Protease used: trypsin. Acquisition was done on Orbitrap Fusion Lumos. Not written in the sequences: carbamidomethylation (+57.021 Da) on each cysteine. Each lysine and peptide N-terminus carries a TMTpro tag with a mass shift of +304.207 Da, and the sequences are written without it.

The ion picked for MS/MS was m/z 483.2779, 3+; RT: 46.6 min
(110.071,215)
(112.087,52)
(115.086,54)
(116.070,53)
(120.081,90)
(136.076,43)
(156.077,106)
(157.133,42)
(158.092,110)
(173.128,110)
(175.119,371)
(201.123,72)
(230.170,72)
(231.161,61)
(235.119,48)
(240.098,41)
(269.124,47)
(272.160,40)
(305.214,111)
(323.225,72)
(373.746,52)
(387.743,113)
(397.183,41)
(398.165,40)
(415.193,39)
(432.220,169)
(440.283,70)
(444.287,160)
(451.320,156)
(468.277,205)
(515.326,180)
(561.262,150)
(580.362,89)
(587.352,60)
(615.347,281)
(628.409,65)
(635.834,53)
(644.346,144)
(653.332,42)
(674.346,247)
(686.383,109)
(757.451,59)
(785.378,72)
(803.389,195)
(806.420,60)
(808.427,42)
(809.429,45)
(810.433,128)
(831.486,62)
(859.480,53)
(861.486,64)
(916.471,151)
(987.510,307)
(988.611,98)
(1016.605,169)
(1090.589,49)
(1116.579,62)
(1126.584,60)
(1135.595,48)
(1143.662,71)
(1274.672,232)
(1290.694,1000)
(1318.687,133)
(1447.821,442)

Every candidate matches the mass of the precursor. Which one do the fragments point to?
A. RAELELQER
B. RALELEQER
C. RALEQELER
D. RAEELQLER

B; RALELEQER. b and y ions matched: 8 for A, 12 for B, 8 for C and 4 for D.

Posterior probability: 0.99
Explained peaks:
1447.821 p
175.119 y1
987.510 y8
674.346 y5
803.389 y6
515.326 b2-NH3
432.220 y3
1016.605 b6
444.287 b5²⁺
916.471 y7
561.262 y4
387.743 b4²⁺
305.214 tag ion
158.092 y1-NH3
988.611 a6
785.378 y6-H2O
323.225 b3²⁺
628.409 b3-NH3
231.161 b1²⁺
757.451 b4-NH3
112.087 R-NH3 immonium
415.193 y3-NH3